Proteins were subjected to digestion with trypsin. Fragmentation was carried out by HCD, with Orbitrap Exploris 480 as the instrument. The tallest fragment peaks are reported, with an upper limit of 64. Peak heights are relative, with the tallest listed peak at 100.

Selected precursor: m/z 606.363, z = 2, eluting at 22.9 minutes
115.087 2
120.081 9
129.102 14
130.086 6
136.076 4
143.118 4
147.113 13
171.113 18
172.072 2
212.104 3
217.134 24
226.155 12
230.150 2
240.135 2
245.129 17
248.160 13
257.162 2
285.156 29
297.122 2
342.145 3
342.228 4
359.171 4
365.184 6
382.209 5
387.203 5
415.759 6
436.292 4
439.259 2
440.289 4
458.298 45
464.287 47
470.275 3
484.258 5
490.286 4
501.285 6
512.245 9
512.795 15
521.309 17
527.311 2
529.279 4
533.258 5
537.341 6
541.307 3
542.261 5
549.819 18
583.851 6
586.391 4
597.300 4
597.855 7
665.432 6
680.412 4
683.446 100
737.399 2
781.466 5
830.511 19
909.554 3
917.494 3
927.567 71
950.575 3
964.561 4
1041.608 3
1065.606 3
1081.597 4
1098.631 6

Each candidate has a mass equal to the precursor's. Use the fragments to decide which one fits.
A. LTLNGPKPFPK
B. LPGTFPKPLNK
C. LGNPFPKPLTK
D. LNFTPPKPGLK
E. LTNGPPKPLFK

C (LGNPFPKPLTK).

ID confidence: almost certain
Peak labels: 683.446 [y6], 927.567 [y8], 464.287 [y8 2+], 458.298 [y4], 285.156 [b3], 217.134 [int(PF-CO)], 830.511 [y7], 549.819 [y10 2+], 171.113 [b2], 521.309 [y9 2+], 245.129 [int(PF)], 512.795 [y9-NH3 2+], 129.102 [y1-H2O], 248.160 [y2], 147.113 [y1], 226.155 [int(PK)], 120.081 [F immonium], 130.086 [y1-NH3], 1098.631 [y10], 665.432 [y6-H2O], 537.341 [int(PKPLT)], 365.184 [b4-NH3], 415.759 [y7 2+], 501.285 [a5], 382.209 [b4], 143.118 [a2], 964.561 [b9], 529.279 [b5], 1081.597 [y10-NH3], 586.391 [y5], 680.412 [int(PFPKPL)], 342.228 [y6 2+], 359.171 [int(NPF)], 436.292 [int(PKPL)], 440.289 [y4-H2O], 909.554 [y8-H2O], 541.307 [y10-NH3 2+], 1065.606 [b10], 212.104 [int(NP)], 1041.608 [y9], 470.275 [int(PFPK)], 230.150 [y2-H2O], 737.399 [b7-NH3], 172.072 [int(GN)], 257.162 [a3]